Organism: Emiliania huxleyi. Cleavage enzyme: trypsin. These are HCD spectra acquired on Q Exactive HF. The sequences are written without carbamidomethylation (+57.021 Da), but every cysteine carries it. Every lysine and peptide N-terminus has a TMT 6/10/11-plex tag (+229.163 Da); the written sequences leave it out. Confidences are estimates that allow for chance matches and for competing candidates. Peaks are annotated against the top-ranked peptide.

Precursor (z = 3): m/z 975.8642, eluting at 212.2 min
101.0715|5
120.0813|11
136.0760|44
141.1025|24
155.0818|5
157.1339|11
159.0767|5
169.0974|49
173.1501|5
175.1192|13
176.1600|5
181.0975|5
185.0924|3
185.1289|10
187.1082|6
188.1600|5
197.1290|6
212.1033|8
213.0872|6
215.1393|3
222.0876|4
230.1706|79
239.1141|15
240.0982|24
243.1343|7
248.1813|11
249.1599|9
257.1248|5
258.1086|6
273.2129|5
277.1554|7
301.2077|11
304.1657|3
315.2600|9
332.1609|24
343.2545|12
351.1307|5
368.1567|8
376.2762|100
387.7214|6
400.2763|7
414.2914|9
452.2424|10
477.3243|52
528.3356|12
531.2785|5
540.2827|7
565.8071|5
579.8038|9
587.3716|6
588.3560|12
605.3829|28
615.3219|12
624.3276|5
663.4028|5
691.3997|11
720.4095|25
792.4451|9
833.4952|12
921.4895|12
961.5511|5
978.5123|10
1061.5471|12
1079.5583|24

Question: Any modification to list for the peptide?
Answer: No reportable modification.

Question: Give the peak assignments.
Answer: 376.2762: y1, 477.3243: y2, 605.3829: y3, 720.4095: y4, 833.4952: y5, 961.5511: y6, 343.2545: b1, 414.2914: b2, 528.3356: b3, 691.3997: b4, 792.4451: b5, 921.4895: b6, 978.5123: b7, 1079.5583: b8, 587.3716: y3-H2O, 588.3560: y3-NH3, 1061.5471: b8-H2O, 315.2600: a1, 663.4028: a4, 141.1025: int PA-CO, 157.1339: int LA-CO, 159.0767: int GT, 169.0974: int PA, 185.1289: int LA, 215.1393: int LE-CO, 240.0982: int EQ-H2O, 243.1343: int LE, 249.1599: int YL-CO, 257.1248: int QQ, 258.1086: int EQ, 277.1554: int YL, 332.1609: int PAY, 101.0715: Q immonium, 136.0760: Y immonium, 230.1706: cleaved tag

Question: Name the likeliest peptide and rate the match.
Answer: LANYTEGTPAYLALEQQIDQTK (near certain)

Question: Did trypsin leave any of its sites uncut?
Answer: No, none.